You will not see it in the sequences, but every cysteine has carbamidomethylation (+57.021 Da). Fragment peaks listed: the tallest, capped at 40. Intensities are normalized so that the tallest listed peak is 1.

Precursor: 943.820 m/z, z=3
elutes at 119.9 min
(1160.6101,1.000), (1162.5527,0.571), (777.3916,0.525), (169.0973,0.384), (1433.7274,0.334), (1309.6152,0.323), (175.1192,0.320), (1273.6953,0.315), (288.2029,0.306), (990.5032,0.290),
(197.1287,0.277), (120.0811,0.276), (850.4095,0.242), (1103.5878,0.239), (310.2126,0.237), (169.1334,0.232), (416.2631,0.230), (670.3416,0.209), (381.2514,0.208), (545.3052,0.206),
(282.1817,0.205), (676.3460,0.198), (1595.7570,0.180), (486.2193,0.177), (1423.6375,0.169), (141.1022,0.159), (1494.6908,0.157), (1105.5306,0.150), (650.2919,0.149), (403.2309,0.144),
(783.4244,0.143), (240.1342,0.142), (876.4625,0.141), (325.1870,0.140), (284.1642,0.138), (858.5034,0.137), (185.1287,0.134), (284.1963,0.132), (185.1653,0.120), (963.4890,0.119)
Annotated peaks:
* 120.0811 = imm(F)
* 141.1022 = int. AP-CO
* 169.0973 = int. AP
* 169.1334 = int. PV-CO
* 175.1192 = y1
* 185.1287 = int. IA
* 197.1287 = int. PV
* 240.1342 = int. APA
* 282.1817 = int. PAI
* 284.1963 = int. VIA
* 288.2029 = y2
* 310.2126 = int. PVI
* 381.2514 = int. PVIA
* 416.2631 = y3
* 486.2193 = b5
* 545.3052 = y4
* 670.3416 = b7
* 676.3460 = y5
* 777.3916 = y6
* 783.4244 = b8
* 876.4625 = y7
* 990.5032 = y8
* 1105.5306 = y9
* 1162.5527 = y10
* 1309.6152 = y11
* 1494.6908 = y13
* 1595.7570 = y14
Plausible peptides: {"SDSPVIAIVAPAITGQFGDNVTMEQLR": 0.99}
Modified residues: none | Calculated monoisotopic mass: 2828.4378 Da | Matched intensity: 67% | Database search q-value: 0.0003 | Stretches of unproven order: S1-V5, I6-A7, V9-I13, G15-Q16

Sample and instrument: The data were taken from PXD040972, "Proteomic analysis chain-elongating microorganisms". Sample conditions: organism: Clostridium kluyveri-dominated enrichment culture; material: cell pellet; medium: mineral medium. Protease used: trypsin. Peptides were fragmented with HCD and the spectra were recorded on Q Exactive.